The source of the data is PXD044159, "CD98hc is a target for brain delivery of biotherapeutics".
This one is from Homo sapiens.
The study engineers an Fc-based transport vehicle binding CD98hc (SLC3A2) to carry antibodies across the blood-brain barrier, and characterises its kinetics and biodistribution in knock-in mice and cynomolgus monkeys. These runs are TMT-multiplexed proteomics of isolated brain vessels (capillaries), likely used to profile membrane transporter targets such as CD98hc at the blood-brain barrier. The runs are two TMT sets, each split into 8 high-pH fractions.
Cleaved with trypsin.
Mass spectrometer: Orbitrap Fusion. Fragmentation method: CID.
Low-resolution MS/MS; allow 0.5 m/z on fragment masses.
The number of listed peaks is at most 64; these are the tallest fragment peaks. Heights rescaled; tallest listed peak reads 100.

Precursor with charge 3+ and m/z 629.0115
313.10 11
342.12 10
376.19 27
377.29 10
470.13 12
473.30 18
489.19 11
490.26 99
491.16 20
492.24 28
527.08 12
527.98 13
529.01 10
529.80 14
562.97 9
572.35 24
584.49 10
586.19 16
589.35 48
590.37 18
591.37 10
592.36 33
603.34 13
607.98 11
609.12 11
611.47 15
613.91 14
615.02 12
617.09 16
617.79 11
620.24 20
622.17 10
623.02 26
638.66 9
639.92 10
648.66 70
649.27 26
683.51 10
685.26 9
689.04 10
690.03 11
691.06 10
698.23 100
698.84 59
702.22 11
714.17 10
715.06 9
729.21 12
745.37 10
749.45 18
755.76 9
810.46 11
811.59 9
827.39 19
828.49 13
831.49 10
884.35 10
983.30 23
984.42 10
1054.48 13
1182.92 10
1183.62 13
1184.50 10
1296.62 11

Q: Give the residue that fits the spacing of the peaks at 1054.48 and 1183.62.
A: Here the gap is 129.14, a match for glutamate (E) with its residue mass of 129.04.

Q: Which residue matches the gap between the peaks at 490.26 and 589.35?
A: The difference is 99.09, which corresponds to valine (V), residue mass 99.07.

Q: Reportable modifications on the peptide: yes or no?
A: Yes. On the peptide: a TMT 6/10/11-plex tag on K15.

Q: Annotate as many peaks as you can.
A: 376.19 -> y1+, 377.29 -> y1+ iso1, 490.26 -> y2+, 491.16 -> y2+ iso1, 492.24 -> b9++ or y7-H2O++, 527.98 -> b10++, 529.80 -> y8++, 572.35 -> y3-NH3+, 589.35 -> y3+, 590.37 -> y3+ iso1, 592.36 -> b11++, 623.02 -> precursor-H2O+++, 639.92 -> b12-H2O++, 648.66 -> b12++, 698.23 -> b13++, 714.17 -> b6+, 827.39 -> b7+, 828.49 -> b7+ iso1, 831.49 -> y5+, 884.35 -> b8+, 1054.48 -> b10+, 1183.62 -> b11+, 1184.50 -> b11+ iso1, 1296.62 -> b12+

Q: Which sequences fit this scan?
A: NENQEVIGVAELVNK(tmt)
Est. probability: 0.99

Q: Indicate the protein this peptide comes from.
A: cGMP-dependent 3',5'-cyclic phosphodiesterase (PDE2A, O00408), residues 509 to 523.

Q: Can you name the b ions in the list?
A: b6, b7, b8, b10, b11, b12 and b13.

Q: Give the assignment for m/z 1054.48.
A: At m/z 1054.48: b10+, corresponding to the first 10 residues (NENQEVIGVA), charge 1+.

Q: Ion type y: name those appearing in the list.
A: y1, y2, y3, y5 and y8.